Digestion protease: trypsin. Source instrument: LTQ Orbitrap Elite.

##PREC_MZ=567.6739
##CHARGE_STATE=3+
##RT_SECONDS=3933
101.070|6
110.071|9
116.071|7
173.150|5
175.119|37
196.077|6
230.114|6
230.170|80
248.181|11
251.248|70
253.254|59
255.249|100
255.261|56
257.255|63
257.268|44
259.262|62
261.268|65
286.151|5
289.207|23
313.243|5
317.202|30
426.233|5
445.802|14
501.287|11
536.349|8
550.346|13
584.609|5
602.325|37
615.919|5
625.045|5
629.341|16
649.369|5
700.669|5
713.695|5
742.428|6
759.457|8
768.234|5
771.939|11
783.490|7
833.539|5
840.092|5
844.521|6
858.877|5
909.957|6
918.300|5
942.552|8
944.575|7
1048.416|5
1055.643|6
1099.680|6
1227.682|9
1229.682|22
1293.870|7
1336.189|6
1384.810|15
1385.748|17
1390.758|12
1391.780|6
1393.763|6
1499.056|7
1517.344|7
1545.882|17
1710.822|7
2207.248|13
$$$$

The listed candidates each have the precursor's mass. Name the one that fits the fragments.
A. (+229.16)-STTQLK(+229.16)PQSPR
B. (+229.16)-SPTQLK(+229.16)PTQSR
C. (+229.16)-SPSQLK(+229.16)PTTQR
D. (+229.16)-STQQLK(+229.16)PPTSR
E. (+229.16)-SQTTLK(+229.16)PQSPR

Answer C: (+229.16)-SPSQLK(+229.16)PTTQR. Matched b and y ions stand at 3 for A, 3 for B, 9 for C, 3 for D and 3 for E.

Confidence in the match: 0.90
Peak annotations:
imm. Q: 101.070
y1: 175.119
tag ion: 230.170
y2-NH3: 286.151
a1: 289.207
b1: 317.202
b3: 501.287
b6^2+: 550.346
y5: 602.325
b4: 629.341
b5: 742.428
y6-NH3: 942.552
y7-NH3: 1055.643
b6: 1099.680
y10: 1384.810